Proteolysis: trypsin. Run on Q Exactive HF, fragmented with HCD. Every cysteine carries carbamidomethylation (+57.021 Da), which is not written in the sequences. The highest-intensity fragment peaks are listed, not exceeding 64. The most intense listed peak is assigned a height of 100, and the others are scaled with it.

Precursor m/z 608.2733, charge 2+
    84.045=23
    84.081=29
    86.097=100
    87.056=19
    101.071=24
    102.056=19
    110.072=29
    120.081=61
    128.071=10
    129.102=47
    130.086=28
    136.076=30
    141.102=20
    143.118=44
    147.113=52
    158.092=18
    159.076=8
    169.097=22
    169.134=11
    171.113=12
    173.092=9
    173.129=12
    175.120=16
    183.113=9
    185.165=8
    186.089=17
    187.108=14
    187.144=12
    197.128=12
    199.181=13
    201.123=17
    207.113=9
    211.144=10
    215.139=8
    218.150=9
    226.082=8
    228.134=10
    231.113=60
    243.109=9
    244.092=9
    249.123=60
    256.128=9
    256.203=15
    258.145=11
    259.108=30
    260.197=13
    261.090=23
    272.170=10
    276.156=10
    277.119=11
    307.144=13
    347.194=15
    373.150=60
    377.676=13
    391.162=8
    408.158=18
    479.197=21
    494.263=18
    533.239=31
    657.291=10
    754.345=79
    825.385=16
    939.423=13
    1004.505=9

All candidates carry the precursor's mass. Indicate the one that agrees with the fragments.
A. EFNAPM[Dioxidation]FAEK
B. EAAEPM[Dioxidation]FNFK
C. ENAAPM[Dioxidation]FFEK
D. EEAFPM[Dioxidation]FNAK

Choice A, EFNAPM[Dioxidation]FAEK. Matched fragment ions of the b and y series: 11 for A, 1 for B, 3 for C and 2 for D.

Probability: 90%
Assignments:
754.35 → y6
120.08 → immonium F
373.15 → b3-H2O
249.12 → a2
147.11 → y1
129.10 → y1-H2O
259.11 → b2-H2O
84.08 → immonium K-NH3
130.09 → y1-NH3
84.05 → immonium E-H2O
479.20 → APM[Dioxidation]F internal
87.06 → immonium N
102.06 → a1
494.26 → y4
408.16 → PM[Dioxidation]F internal
825.39 → y7
347.19 → y3
939.42 → y8
377.68 → y6++
277.12 → b2
258.15 → y2-H2O
657.29 → y5
276.16 → y2
391.16 → b3